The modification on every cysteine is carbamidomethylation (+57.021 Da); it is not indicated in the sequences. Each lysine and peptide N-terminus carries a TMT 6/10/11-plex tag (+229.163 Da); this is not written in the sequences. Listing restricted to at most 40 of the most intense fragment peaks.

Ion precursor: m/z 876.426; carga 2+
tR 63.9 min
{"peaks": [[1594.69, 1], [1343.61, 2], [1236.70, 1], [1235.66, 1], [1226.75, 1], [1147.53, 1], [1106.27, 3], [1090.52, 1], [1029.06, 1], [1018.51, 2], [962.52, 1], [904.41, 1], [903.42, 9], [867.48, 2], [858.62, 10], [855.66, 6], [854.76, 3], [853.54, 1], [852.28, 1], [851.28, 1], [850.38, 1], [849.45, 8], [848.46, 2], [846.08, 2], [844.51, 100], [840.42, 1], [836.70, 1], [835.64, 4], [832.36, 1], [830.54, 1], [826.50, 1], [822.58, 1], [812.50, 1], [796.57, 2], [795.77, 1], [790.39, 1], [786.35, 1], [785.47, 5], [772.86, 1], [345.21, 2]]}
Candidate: DM[Oxidation]IEDIQQAGSGSR - highly likely
Modifications: oxidation on M2
Elemental formula: C67[13C]4H119N20[15N]O28S
Explained intensity: 12%
Bond coverage: 2 of 13
From protein: Caspase-9 (Casp9, Q8C3Q9)
Organism: Mus musculus
Neutral mass: 1750.837 Da
Annotation:
849.45 b(5)
850.38 b(5) M+1
867.48 p-H2O^2+
903.42 y(9)
904.41 y(9) M+1
1090.52 b(7)

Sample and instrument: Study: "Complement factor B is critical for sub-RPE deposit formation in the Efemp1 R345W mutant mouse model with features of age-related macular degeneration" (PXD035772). This sample is of Mus musculus origin. Proteins were cut into peptides with trypsin. Instrument and fragmentation method: Orbitrap Fusion Lumos, CID. Expect fragment mass errors of up to 0.5 m/z.